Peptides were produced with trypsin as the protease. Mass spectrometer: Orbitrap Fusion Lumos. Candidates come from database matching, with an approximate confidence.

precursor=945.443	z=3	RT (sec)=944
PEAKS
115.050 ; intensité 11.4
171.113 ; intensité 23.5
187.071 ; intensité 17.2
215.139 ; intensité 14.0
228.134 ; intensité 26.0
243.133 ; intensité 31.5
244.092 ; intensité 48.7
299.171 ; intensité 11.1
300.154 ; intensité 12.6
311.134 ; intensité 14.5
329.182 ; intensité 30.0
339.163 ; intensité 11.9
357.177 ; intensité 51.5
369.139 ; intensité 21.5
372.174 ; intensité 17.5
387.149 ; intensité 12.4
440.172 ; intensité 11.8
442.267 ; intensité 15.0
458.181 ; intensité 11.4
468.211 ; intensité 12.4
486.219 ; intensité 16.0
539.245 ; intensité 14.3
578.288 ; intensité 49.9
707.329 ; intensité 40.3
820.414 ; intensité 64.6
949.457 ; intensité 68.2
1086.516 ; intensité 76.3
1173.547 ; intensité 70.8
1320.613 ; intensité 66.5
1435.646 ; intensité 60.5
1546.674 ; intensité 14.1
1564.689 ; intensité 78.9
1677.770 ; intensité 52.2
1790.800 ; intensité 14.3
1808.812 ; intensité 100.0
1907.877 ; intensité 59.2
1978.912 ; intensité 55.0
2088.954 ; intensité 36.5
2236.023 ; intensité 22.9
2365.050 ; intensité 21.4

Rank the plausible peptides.
* IGGELEEQAVMLEDFSHELESTQSR: 99%

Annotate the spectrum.
115.050 (int GG) | 171.113 (b2) | 187.071 (int GE) | 215.139 (int EL-CO) | 228.134 (b3) | 243.133 (int EL) | 244.092 (int GGE) | 299.171 (int QAV) | 300.154 (int GEL) | 329.182 (a4) | 339.163 (b4-H2O) | 357.177 (b4) | 369.139 (int EEQ-H2O) | 372.174 (int ELE) | 387.149 (int EEQ) | 578.288 (y5) | 707.329 (y6) | 820.414 (y7) | 949.457 (y8) | 1086.516 (y9) | 1173.547 (y10) | 1320.613 (y11) | 1435.646 (y12) | 1546.674 (y13-H2O) | 1564.689 (y13) | 1677.770 (y14) | 1790.800 (y15-H2O) | 1808.812 (y15) | 1907.877 (y16) | 1978.912 (y17) | 2088.954 (y18-H2O) | 2236.023 (y19) | 2365.050 (y20)

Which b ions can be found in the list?
b2, b3 and b4.

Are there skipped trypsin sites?
None were missed.

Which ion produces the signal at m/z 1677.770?
m/z 1677.770 corresponds to y14, i.e. the last 14 residues (LEDFSHELESTQSR), charge 1+.

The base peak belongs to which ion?
The identity of the m/z 1808.812 peak is y15: the last 15 residues (MLEDFSHELESTQSR), charge 1+.